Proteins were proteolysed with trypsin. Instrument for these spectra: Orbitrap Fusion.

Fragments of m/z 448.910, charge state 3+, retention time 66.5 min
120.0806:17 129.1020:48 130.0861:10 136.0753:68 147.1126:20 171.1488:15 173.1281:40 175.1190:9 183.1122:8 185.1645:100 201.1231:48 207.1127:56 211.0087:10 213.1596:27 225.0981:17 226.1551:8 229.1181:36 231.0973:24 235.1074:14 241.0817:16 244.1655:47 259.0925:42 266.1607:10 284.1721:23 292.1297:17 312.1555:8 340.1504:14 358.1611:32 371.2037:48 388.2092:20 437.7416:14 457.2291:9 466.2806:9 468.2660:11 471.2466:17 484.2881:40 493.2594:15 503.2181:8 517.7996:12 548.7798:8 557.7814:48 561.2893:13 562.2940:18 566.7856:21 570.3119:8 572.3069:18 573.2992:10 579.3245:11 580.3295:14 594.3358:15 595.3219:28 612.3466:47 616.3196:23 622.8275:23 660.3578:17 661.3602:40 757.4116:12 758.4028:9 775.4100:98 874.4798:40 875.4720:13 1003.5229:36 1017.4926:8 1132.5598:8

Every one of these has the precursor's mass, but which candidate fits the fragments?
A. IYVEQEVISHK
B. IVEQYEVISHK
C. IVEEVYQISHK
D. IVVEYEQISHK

IVEEVYQISHK, labeled C.

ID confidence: secure
Labelled peaks: y(1) = 147.1126, y(2) = 284.1721, y(3) = 371.2037, y(4) = 484.2881, y(5) = 612.3466, y(6) = 775.4100, y(6)++ = 388.2092, y(7) = 874.4798, y(7)++ = 437.7416, y(8) = 1003.5229, y(9) = 1132.5598, y(9)++ = 566.7856, y(10)++ = 616.3196, b(2) = 213.1596, b(4) = 471.2466, b(5) = 570.3119, y(1)-H2O = 129.1020, y(1)-NH3 = 130.0861, y(2)-H2O = 266.1607, y(4)-H2O = 466.2806, y(5)-H2O = 594.3358, y(5)-NH3 = 595.3219, y(8)-H2O++ = 493.2594, y(9)-H2O++ = 557.7814, a(2) = 185.1645, IS-CO internal = 173.1281, IS-H2O internal = 183.1122, IS internal = 201.1231, SH internal = 225.0981, VE internal = 229.1181, EE-CO internal = 231.0973, EE-H2O internal = 241.0817, EE internal = 259.0925, YQ internal = 292.1297, VEE-H2O internal = 340.1504, VEE internal = 358.1611, VEEV internal = 457.2291, imm Y = 136.0753